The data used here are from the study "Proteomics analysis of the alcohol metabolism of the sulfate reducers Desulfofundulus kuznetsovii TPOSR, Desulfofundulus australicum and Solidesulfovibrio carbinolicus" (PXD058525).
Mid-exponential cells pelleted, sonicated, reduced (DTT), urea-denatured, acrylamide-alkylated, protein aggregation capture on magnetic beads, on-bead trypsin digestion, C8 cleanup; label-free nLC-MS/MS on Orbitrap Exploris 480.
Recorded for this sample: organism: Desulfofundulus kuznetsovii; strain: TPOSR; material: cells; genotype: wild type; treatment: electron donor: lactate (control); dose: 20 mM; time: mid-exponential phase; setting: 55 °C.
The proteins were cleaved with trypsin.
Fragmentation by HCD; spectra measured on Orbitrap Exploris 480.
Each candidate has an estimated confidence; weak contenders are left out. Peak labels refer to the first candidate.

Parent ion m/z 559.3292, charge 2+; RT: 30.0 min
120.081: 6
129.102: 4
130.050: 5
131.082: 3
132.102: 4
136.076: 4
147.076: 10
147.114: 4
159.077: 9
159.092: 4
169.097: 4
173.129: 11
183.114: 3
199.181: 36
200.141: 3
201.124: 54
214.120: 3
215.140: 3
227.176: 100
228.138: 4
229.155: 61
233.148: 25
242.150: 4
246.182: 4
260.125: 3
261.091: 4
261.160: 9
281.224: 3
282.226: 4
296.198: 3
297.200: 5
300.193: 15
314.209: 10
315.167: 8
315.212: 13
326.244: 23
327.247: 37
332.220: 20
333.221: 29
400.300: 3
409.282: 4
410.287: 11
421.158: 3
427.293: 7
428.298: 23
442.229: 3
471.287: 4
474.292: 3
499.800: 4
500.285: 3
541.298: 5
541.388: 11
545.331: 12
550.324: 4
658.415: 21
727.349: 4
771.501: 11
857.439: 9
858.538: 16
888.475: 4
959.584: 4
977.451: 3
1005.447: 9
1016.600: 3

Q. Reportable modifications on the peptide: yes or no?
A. None.

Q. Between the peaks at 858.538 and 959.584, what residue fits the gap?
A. Subtraction gives 101.046, which matches the residue mass of threonine (T) (101.048).

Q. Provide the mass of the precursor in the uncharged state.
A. 1116.644 Da, found by subtracting 1.00728 from the m/z and multiplying the difference by 2.

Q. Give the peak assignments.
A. 147.114 (y1 +K); 246.182 (y2 +V); 474.292 (y4 +DI); 545.331 (y5 +A); 658.415 (y6 +I); 771.501 (y7 +L); 858.538 (y8 +S); 959.584 (y9 +T); 1016.600 (y10 +G); 159.077 (b2 +TG); 260.125 (b3 +T); 129.102 (y1-H2O); 229.155 (y2-NH3); 471.287 (y9-H2O++); 499.800 (y10-H2O++); 442.229 (b5-H2O); 131.082 (a2); 550.324 (prec-H2O++); 296.198 (internal SLI-H2O); 314.209 (internal SLI)

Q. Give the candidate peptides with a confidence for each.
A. TGTSLIADIVK (very high, 99%)

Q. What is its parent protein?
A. Zinc ABC transporter substrate-binding protein (GFC01_06365, A0A6N7IPC6, Desulfofundulus thermobenzoicus), residues 35 to 45 (shared; other genes: 1).